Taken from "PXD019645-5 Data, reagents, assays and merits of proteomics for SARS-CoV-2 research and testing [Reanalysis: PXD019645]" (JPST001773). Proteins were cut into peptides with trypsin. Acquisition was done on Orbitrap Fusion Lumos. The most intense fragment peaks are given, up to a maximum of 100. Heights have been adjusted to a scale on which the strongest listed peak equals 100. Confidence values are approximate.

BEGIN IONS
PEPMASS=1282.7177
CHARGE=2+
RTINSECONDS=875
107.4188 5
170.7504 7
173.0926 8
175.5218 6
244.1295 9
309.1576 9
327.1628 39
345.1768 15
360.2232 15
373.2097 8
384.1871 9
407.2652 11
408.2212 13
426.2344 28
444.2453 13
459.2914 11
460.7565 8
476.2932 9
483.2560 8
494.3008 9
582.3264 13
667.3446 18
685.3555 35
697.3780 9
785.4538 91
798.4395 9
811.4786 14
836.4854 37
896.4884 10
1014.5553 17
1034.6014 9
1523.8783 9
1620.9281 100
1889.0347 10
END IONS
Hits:
  TAATVTSALQPPVLSLTQPTQVGVGK, probability 0.90
Molecular formula: C113H194N30O37
Monoisotopic mass: 2563.4221 Da
Explained intensity: 74%
Bonds covered: 10 of 25
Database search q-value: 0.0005
Observed mass: 2563.421 Da
Order not shown by the fragments: T1-A2, T6-Q10, P12-L16, T17-Q18, P19-Q21, G23-K26
Ions assigned: {"173.0926": "b2", "244.1295": "b3", "327.1628": "b4-18", "345.1768": "b4", "360.2232": "y4", "373.2097": "int. ATVT", "407.2652": "int. PPVL", "426.2344": "b5-18", "444.2453": "b5", "459.2914": "y5", "483.2560": "int. PTQVG", "494.3008": "int. PPVLS", "582.3264": "int. PTQVGV", "685.3555": "b8-18", "785.4538": "y8", "798.4395": "b9-18", "896.4884": "y9-17", "1014.5553": "y10", "1523.8783": "y15", "1620.9281": "y16"}